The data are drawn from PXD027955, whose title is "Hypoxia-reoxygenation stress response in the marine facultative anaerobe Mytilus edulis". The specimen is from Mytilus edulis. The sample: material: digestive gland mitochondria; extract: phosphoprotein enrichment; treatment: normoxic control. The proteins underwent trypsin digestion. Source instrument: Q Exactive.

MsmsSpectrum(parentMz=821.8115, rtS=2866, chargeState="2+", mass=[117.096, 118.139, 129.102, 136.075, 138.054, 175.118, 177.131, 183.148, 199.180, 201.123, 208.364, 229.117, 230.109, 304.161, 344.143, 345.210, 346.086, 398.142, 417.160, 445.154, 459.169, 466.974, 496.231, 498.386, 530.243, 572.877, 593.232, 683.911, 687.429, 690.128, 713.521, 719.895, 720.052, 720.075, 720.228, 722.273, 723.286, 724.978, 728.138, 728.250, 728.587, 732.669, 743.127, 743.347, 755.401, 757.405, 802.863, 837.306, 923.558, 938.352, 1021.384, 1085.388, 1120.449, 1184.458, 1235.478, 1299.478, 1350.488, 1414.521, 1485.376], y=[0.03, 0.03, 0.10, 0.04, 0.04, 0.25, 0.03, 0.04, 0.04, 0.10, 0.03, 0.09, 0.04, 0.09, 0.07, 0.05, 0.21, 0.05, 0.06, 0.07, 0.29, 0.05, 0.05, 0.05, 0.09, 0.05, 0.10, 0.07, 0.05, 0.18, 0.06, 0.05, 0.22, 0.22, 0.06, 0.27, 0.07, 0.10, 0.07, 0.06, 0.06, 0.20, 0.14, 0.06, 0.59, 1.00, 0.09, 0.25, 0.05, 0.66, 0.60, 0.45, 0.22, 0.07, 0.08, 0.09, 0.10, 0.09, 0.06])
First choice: IDDDVM[+15.9949]TDEC[+57.0215]EER
Confidence in the match: almost certain, 99%
Not ruled out: none found
Modifications: oxidation on M6 and carbamidomethylation on C10; Elemental formula: C62H99N17O31S2; Monoisotopic mass: 1641.6134 Da; Precursor mass error: -3.0 ppm; Bond coverage: 10 of 12; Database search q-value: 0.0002; Protein: GLG1 (MEDL_68491, A0A8S3VGQ8); Measured neutral mass: 1641.608 Da; Order not shown by the fragments: I1-D2, C10-E11
Marked peaks:
  175.118 y1
  304.161 y2
  593.232 y4
  722.273 y5
  837.306 y6
  938.352 y7
  1085.388 y8
  1184.458 y9
  1299.478 y10
  1414.521 y11
  229.117 b2
  344.143 b3
  459.169 b4
  1021.384 y8-CH4SO
  1120.449 y9-CH4SO
  1235.478 y10-CH4SO
  201.123 a2
  346.086 internal DDD
  445.154 internal DDDV